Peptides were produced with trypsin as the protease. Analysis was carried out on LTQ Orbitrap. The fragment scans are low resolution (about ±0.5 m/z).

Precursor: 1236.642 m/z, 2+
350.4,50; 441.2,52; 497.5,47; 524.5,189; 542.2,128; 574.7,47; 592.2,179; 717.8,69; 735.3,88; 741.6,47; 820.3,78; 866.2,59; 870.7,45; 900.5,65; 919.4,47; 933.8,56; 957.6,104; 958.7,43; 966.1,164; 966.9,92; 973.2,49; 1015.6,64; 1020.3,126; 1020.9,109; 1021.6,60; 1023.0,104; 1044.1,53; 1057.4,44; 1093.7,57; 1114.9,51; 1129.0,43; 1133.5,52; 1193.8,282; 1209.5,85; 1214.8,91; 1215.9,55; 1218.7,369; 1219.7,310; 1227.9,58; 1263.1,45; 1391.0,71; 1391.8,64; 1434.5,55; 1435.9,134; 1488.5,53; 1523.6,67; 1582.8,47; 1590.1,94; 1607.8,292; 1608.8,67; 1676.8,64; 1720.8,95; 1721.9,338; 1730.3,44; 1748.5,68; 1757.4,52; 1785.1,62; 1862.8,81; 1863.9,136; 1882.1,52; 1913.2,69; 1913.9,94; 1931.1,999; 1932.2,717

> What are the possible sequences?
- QGLSGVPILSEEELSLLDEFYK(+6), probability 99%

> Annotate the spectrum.
y(16)+ at 1931.1; y(16)+ 13C at 1932.2; y(13)+ at 1607.8; y(4)+ at 592.2; y(16)++ at 966.1; b(18)-NH3+ at 1863.9; b(6)+ at 542.2; y(8)+ at 1020.3; y(14)+ at 1720.8; y(16)-NH3+ at 1913.9; b(8)-NH3+ at 735.3; y(6)+ at 820.3; y(13)+ 13C at 1608.8; y(17)++ at 1015.6; y(11)+ at 1391.8; y(18)++ at 1044.1; y(9)+ at 1133.5

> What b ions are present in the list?
b6.